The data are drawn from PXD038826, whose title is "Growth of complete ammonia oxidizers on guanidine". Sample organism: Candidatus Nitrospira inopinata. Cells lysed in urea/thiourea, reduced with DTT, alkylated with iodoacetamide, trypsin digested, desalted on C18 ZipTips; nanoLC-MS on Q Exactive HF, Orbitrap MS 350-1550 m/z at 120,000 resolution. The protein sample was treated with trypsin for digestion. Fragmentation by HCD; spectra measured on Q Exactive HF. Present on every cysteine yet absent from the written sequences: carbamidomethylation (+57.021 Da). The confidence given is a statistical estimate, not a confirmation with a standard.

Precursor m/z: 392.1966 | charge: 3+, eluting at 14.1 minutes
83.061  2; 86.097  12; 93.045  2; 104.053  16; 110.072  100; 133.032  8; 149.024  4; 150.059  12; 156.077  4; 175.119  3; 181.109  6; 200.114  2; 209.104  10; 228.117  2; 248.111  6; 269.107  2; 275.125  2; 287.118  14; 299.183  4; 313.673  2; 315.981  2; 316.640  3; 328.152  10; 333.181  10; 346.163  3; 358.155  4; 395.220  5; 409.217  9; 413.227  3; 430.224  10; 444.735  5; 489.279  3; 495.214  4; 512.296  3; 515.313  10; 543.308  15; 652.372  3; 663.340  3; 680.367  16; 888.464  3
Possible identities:
1. (carb)-RVMLHHAHM - 0.85
Modifications: carbamylation on the N-terminus | Theoretical neutral mass: 1173.5648 Da | Error: +2.7 ppm | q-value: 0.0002 | Measured neutral mass: 1173.568 Da | Order not shown by the fragments: none
Peak identities:
83.061  2 (unassigned); 86.097  12 (immonium L/I); 93.045  2 (unassigned); 104.053  16 (immonium M); 110.072  100 (immonium H); 133.032  8 (unassigned); 149.024  4 (unassigned); 150.059  12 (y1); 156.077  4 (unassigned); 175.119  3 (unassigned); 181.109  6 (internal HA-28); 200.114  2 (b1); 209.104  10 (internal HA); 228.117  2 (unassigned); 248.111  6 (y4(2+)); 269.107  2 (y2-18); 275.125  2 (internal HH); 287.118  14 (y2); 299.183  4 (b2); 313.673  2 (unassigned); 315.981  2 (unassigned); 316.640  3 (y5(2+)); 328.152  10 (unassigned); 333.181  10 (unassigned); 346.163  3 (internal HHA); 358.155  4 (y3); 395.220  5 (unassigned); 409.217  9 (b6(2+)); 413.227  3 (unassigned); 430.224  10 (b3); 444.735  5 (b7(2+)); 489.279  3 (unassigned); 495.214  4 (y4); 512.296  3 (unassigned); 515.313  10 (a4); 543.308  15 (b4); 652.372  3 (a5); 663.340  3 (b5-17); 680.367  16 (b5); 888.464  3 (b7)